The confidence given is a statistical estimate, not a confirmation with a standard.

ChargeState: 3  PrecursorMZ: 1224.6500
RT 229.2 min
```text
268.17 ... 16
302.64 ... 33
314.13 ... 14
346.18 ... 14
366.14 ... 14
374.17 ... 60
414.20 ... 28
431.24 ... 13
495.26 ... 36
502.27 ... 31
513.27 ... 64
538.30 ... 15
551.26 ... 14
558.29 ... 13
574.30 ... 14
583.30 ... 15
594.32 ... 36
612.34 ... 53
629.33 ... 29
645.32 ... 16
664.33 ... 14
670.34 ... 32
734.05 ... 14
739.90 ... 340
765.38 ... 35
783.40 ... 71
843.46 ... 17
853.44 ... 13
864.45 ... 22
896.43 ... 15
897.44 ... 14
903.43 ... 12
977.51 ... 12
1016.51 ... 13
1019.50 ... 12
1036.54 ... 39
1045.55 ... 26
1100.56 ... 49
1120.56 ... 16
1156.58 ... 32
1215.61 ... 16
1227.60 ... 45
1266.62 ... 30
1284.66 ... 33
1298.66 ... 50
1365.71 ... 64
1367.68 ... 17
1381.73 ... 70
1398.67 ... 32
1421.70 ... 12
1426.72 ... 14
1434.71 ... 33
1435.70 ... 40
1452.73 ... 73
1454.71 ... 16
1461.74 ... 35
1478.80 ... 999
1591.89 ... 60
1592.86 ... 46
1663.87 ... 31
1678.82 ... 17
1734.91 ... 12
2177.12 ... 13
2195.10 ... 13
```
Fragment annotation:
y13: 1478.80
y13^2: 739.90
b16: 1452.73
b9: 783.40
y12: 1381.73
b6: 513.27
b15: 1365.71
int PEF: 374.17
y14: 1591.89
b7: 612.34
y9: 1100.56
b16-NH3: 1435.70
b12: 1036.54
b7-H2O: 594.32
b6-H2O: 495.26
b9-H2O: 765.38
y13-NH3: 1461.74
b16-H2O: 1434.71
y4: 502.27
b14: 1266.62
int PEFLAA: 629.33
b5: 414.20
b18: 1678.82
y7: 843.46
int PAV: 268.17
b13-NH3: 1120.56
int PAVVGN: 538.30
int PGVTEV: 583.30
int SPE: 314.13
int PEFLA: 558.29
b23-NH3: 2177.12
y3: 431.24
b12-NH3: 1019.50
ID: SSAPAVVGNPGVTEVSPEFLAALPPAIQEEVLAQQR
Reliability: strong
Modifications: none
Formula: C163H263N43O53
Intensity explained: 79%
Backbone bonds with an ion: 16 of 35
Residues the ladder does not order: S1-A5, G8-N9, P10-V12, T13-E14, P17-E18, F19-A22, P25-I27, Q28-E29, E30-L32, Q34-R36

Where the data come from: The sample analysed here came from Homo sapiens. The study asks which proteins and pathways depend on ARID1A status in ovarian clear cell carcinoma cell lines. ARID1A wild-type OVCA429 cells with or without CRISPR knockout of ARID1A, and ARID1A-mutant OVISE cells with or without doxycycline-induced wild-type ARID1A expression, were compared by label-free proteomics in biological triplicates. Conditions of this sample: strain: OVISE; material: cultured cells; genotype: ARID1A mutant with tet-inducible wild-type ARID1A; treatment: doxycycline (ARID1A induction); dose: 1 µg/ml; time: 96 h; medium: RPMI 1640 with 10% fetal calf serum. Which fragmentation method? HCD.